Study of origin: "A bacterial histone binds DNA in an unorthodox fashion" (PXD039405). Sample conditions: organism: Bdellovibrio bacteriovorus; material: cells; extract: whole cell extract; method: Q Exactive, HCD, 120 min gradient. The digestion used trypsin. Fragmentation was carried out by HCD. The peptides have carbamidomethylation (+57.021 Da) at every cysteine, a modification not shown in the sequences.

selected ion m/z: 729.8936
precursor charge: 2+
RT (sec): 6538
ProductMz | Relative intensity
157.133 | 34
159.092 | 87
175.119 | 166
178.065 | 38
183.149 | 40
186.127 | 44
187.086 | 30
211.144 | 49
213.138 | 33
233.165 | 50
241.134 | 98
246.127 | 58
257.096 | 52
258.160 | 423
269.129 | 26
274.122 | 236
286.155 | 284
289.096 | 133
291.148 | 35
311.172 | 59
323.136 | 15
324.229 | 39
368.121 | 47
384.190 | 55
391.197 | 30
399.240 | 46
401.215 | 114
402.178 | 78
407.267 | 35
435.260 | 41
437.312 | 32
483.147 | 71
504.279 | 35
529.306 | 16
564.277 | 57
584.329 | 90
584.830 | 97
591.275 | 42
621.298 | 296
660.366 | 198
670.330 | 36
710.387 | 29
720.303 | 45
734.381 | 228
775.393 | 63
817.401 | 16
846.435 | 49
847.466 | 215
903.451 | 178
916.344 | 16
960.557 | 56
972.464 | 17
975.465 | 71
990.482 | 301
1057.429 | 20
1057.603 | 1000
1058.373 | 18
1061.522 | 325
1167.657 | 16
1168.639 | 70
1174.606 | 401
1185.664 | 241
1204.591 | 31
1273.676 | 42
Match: ICQPILLGYPER
Certainty: 0.99
Intensity explained: 49%; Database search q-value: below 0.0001
Peak identities:
y1	175.119
y3	401.215
y4	564.277
y5	621.298
y6	734.381
y7	847.466
y8	960.557
y9	1057.603
y9²⁺	529.306
y10	1185.664
b2	274.122
b3	402.178
y3-NH3	384.190
y10-H2O	1167.657
y10-NH3	1168.639
y10-H2O²⁺	584.329
a2	246.127
PI-CO internal	183.149
PI internal	211.144
CQ internal	289.096
PIL internal	324.229
PILL internal	437.312
y10-H2O²⁺ iso1	584.830